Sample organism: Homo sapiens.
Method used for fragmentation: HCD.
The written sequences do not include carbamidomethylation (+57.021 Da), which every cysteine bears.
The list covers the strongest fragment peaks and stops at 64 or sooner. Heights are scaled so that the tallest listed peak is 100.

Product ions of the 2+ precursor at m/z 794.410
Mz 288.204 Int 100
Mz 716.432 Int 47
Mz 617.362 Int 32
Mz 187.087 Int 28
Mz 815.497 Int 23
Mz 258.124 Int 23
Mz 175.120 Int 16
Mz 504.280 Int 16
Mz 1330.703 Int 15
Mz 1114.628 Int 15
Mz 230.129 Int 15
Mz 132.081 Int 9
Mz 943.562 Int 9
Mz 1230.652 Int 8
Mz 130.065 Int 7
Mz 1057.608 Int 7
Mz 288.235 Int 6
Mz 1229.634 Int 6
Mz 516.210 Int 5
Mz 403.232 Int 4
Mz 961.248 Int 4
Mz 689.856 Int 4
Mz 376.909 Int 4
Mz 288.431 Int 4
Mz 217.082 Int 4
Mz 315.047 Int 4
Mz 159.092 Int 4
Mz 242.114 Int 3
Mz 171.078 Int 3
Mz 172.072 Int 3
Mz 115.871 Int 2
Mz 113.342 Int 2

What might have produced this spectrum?
#1 AWTDGNQVVLTDLR - secure, 99%

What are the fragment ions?
  175.120 y1
  288.204 y2
  403.232 y3
  504.280 y4
  617.362 y5
  716.432 y6
  815.497 y7
  943.562 y8
  1057.608 y9
  1114.628 y10
  1330.703 y12
  258.124 b2
  230.129 a2
  172.072 internal GN
  217.082 internal TD
  159.092 immonium W

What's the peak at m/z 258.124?
Identity of m/z 258.124: b2 - the first 2 residues (AW), charge 1+.

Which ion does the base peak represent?
Assignment for m/z 288.204: y2, i.e. the last 2 residues (LR), charge 1+.